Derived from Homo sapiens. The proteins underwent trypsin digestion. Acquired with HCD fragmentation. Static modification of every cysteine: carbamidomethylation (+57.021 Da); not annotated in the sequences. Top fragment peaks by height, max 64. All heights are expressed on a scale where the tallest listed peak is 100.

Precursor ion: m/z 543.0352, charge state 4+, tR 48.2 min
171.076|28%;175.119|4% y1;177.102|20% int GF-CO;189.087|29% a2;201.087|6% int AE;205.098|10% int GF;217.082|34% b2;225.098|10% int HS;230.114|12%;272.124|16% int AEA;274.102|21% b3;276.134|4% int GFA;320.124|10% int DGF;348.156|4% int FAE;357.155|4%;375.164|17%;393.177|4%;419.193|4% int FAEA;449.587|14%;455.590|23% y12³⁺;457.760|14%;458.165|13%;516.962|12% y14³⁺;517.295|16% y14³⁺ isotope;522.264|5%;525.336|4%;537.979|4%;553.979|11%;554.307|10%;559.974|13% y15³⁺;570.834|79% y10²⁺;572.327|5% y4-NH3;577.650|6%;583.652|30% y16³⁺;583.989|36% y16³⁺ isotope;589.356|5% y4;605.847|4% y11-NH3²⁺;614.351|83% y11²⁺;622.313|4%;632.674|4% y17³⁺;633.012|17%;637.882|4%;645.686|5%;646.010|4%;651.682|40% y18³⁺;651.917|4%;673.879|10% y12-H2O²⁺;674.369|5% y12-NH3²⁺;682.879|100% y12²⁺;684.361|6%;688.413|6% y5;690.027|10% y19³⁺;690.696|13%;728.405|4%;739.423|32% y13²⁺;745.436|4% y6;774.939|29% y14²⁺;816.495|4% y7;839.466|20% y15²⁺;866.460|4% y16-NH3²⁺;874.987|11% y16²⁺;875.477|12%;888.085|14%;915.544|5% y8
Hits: {"TDGFAEAIHSPQVAGVPR(+14.02)FR": 0.95}
Modified residues: methylation on R18
Elemental formula: C97H149N29O28
Theoretical neutral mass: 2168.1127 Da
Precursor mass error: -0.5 ppm
Explained intensity: 77%
Protein: Nucleoprotein TPR (TPR, P12270)
Residues: 2146-2165
Species: Homo sapiens